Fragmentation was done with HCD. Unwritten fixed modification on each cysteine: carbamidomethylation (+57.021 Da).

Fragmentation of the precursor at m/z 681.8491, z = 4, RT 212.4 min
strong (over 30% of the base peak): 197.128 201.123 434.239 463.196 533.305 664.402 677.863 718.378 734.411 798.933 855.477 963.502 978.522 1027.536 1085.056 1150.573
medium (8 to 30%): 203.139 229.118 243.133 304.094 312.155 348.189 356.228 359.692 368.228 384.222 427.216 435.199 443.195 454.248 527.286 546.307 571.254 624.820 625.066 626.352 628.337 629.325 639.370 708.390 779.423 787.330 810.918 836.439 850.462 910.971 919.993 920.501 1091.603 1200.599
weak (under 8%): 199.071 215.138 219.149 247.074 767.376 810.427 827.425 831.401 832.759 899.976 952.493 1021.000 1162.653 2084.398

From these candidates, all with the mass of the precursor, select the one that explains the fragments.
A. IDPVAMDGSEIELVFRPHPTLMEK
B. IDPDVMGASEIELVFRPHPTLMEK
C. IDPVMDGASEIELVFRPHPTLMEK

C, IDPVMDGASEIELVFRPHPTLMEK. Count the b and y ions that match: 14 for A, 13 for B and 16 for C.

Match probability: 99%
Matched peaks: a2 = 201.123 | b2 = 229.118 | int. MDG = 304.094 | int. DPV = 312.155 | y6++ = 359.692 | int. DPVM = 443.195 | int. PVMDGA = 571.254 | y22++++ = 624.820 | y22++++ M+1 = 625.066 | y10++ = 628.337 | y11++ = 677.863 | y6 = 718.378 | y12++ = 734.411 | y20+++ = 767.376 | y13++ = 798.933 | y22+++ = 832.759 | y14++ = 855.477 | y15++ = 919.993 | y8 = 952.493 | y16++ = 963.502 | y18++ = 1027.536 | y19++ = 1085.056 | y20++ = 1150.573